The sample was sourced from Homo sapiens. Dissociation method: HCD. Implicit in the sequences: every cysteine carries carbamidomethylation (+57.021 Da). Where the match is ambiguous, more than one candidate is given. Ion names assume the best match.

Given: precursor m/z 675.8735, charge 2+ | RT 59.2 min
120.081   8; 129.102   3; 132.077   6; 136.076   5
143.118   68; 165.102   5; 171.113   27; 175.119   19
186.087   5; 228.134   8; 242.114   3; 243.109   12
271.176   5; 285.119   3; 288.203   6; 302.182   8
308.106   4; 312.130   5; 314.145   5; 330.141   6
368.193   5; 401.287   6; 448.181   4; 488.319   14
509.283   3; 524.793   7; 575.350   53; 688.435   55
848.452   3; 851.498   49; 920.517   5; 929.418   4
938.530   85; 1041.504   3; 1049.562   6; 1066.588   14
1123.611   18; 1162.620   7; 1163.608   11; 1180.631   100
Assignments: {"y_1 +R": 175.119, "y_2 +L": 288.203, "y_3 +I": 401.287, "y_4 +S": 488.319, "y_5 +S": 575.350, "y_6 +L": 688.435, "y_7 +Y": 851.498, "y_8 +S": 938.530, "y_9 +Q": 1066.588, "y_10 +G": 1123.611, "y_11 +G": 1180.631, "b_2 +AV": 171.113, "b_3 +G": 228.134, "y_2-NH3": 271.176, "y_8-H2O": 920.517, "y_9-NH3": 1049.562, "y_9-H2O++": 524.793, "y_11-H2O": 1162.620, "y_11-NH3": 1163.608, "a_2": 143.118, "internal GQ": 186.087, "internal GGQ": 243.109, "internal GGQS": 330.141, "Y immonium": 136.076}
Candidate: AVGGQSYLSSILR
Estimated confidence: confident
Runners-up: nothing close
Elemental formula: C59H99N17O19
Theoretical neutral mass: 1349.7303 Da
Error: +1.6 ppm
Share of listed intensity explained: 89%
Bond coverage: 11 of 12
Protein match: Phosphofurin acidic cluster sorting protein 1 (PACS1, Q6VY07)
Location: 628-640
Species: Homo sapiens